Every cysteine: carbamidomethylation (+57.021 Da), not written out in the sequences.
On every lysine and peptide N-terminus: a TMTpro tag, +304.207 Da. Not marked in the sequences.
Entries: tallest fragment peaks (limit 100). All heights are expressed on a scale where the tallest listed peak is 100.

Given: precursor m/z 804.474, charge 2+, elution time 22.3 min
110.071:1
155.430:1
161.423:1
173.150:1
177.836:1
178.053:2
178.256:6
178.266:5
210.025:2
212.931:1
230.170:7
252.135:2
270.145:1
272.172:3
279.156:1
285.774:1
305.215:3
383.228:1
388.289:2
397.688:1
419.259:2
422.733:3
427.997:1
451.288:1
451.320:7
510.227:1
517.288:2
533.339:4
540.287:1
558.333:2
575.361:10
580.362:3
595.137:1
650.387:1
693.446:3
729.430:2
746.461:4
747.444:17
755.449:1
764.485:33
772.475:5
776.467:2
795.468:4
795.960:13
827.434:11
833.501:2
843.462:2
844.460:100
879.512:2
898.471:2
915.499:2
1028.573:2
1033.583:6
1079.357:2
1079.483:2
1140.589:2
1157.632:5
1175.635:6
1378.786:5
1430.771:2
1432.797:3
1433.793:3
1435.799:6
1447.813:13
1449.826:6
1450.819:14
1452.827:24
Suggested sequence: NRPGN(+0.98)ALEK, near certain, 99%
Chemical formula: C57[13C]14H120N16[15N]4O21 | Calculated mass: 1606.9288 Da | Backbone bonds with an ion: 7 of 8 | From protein: Cytochrome b-c1 complex subunit 1, mitochondrial (Uqcrc1, Q9CZ13) | Location: 103-111
Annotation: [(451.320, "y1 +K"), (580.362, "y2 +E"), (693.446, "y3 +L"), (764.485, "y4 +A"), (879.512, "y5 +N(+0.98)"), (1033.583, "y7 +PG"), (419.259, "b1 +N"), (575.361, "b2 +R"), (729.430, "b4 +PG"), (844.460, "b5 +N(+0.98)"), (422.733, "b5^2+"), (915.499, "b6 +A"), (1028.573, "b7 +L"), (1157.632, "b8 +E"), (558.333, "b2-NH3"), (827.434, "b5-NH3"), (898.471, "b6-NH3"), (1140.589, "b8-NH3"), (795.468, "prec-H2O^2+"), (795.960, "prec-NH3^2+"), (305.215, "tag ion")]

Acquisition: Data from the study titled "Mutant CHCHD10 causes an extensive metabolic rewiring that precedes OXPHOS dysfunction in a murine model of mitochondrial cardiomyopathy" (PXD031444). The sample originates from Mus musculus. Sample conditions: material: heart. Protein digestion was performed with trypsin. Spectra were recorded on Orbitrap Fusion Lumos using HCD fragmentation.